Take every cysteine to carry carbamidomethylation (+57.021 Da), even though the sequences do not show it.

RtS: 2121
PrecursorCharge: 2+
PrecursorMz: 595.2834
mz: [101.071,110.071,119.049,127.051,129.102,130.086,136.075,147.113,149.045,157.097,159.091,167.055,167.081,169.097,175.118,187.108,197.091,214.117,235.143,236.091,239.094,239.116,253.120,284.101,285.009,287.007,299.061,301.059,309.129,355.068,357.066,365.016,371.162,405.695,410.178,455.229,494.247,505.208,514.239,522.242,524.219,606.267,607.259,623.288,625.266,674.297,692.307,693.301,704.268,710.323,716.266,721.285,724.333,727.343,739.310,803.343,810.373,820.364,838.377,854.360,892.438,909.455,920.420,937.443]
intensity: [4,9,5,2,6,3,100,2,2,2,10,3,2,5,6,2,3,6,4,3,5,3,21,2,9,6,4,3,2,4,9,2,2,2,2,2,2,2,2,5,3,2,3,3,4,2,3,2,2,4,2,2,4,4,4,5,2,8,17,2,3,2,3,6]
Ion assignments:
- 253.120: y2
- 214.117: b2
- 522.242: b6
- 623.288: b7
- 710.323: b8
- 838.377: b9
- 937.443: b10
- 197.091: b2-NH3
- 505.208: b6-NH3
- 606.267: b7-NH3
- 692.307: b8-H2O
- 693.301: b8-NH3
- 820.364: b9-H2O
- 920.420: b10-NH3
- 494.247: a6
- 909.455: a10
- 309.129: internal-GGGH
- 101.071: imm Q
- 110.071: imm H
- 136.075: imm Y
Suggested sequence: VNGGGHTSQVYA 0.99
Bond coverage: 6 of 11
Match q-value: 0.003
Measured neutral mass: 1188.552 Da
Cleavage: one end was not made by the enzyme
Residues whose order the peaks leave open: V1-N2, G3-H6, Y11-A12

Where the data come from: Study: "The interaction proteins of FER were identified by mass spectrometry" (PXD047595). Material from Arabidopsis thaliana was analysed. The protease used was trypsin. Instrument and fragmentation method: Q Exactive Plus, HCD.